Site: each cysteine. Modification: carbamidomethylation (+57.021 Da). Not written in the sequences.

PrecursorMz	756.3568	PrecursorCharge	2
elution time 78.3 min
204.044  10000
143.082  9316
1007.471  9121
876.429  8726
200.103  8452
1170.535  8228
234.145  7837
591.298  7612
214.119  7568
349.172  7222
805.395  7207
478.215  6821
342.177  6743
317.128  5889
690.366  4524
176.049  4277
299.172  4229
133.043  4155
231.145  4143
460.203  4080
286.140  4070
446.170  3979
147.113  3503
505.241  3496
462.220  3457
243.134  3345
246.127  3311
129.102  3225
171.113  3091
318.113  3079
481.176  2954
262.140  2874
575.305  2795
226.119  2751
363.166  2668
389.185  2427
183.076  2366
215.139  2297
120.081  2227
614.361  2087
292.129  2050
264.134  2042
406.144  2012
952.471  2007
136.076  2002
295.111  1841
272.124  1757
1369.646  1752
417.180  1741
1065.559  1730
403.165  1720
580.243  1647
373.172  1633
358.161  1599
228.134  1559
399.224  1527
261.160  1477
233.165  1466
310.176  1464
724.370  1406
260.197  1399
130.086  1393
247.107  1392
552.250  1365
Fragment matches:
147.113,y1+
234.145,y2+
349.172,y3+
478.215,y4+
591.298,y5+
690.366,y6+
805.395,y7+
876.429,y8+
1007.471,y9+
1170.535,y10+
143.082,b1+
214.119,b2+
342.177,b3+
505.241,b4+
129.102,y1-H2O+
130.086,y1-NH3+
460.203,y4-H2O+
200.103,int(AQ)
215.139,int(LE-CO)
243.134,int(LE)
264.134,int(QY-CO)
286.140,int(ADV)
292.129,int(QY)
295.111,int(YM)
318.113,int(MAD)
358.161,int(LED)
363.166,int(AQY)
399.224,int(ADVL)
417.180,int(MADV)
481.176,int(YMAD)
136.076,Imm-Y
ID: (+43.01)-VAQYMADVLEDSK
Conf.: 0.99
Other candidates: none found
Elemental formula: C64H102N16O24S; Precursor error: +1.1 ppm; Share of listed intensity explained: 62%; Source protein: V-type proton ATPase subunit C 1 (ATP6V1C1, P21283); Taxon: Homo sapiens

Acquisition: The sample under study is from Homo sapiens. The digestion used trypsin. Precursor fragmentation: HCD.